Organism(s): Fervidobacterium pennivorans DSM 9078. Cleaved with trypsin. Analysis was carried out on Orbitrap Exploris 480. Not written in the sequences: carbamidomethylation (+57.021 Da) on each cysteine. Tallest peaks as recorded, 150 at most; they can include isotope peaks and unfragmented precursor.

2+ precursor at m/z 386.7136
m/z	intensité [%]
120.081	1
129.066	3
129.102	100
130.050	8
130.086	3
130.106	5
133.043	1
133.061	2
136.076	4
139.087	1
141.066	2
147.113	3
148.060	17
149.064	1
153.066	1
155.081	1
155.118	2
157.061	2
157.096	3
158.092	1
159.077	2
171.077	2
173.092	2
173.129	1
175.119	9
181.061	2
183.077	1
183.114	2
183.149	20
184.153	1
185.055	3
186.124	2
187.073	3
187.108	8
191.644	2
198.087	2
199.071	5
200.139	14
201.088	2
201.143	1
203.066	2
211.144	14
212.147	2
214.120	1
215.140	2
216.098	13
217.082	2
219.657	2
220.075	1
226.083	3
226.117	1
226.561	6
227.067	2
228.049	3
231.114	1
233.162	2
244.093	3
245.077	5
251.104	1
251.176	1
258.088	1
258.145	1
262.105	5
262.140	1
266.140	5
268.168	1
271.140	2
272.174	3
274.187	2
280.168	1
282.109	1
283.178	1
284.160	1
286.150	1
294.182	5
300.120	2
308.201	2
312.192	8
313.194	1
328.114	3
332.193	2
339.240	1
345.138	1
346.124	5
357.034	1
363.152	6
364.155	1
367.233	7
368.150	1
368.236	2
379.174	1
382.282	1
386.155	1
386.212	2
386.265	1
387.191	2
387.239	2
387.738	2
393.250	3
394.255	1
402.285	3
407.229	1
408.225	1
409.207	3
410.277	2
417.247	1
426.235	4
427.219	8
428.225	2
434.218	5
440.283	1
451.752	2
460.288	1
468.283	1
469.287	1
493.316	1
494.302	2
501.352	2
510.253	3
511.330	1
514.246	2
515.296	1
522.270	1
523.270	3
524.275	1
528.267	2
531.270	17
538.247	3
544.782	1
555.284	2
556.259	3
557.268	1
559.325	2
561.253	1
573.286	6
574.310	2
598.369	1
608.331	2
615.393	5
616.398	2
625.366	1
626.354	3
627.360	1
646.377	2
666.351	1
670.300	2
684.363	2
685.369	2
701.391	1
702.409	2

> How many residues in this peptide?
7 residues.

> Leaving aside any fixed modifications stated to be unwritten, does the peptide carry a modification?
None.

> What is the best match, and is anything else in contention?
{"AKPITNE": "95%"}

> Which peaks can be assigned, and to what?
- y1, 148.060
- b2, 200.139
- y1-H2O, 130.050
- y5, 573.286
- y3, 363.152
- y2-NH3, 245.077
- y3-NH3, 346.124
- y2, 262.105
- y5-NH3, 556.259
- b4-NH3, 393.250
- y2-H2O, 244.093
- b2-NH3, 183.114
- y5-H2O, 555.284
- b4, 410.277
- y6-NH3, 684.363
- b5-NH3, 494.302
- a4, 382.282
- b5-H2O, 493.316
- b2 iso1, 201.143
- b3-NH3, 280.168
- y6, 701.391
- y3-H2O, 345.138
- y1 iso1, 149.064
- b6, 625.366
- y3 iso1, 364.155
- b4-NH3 iso1, 394.255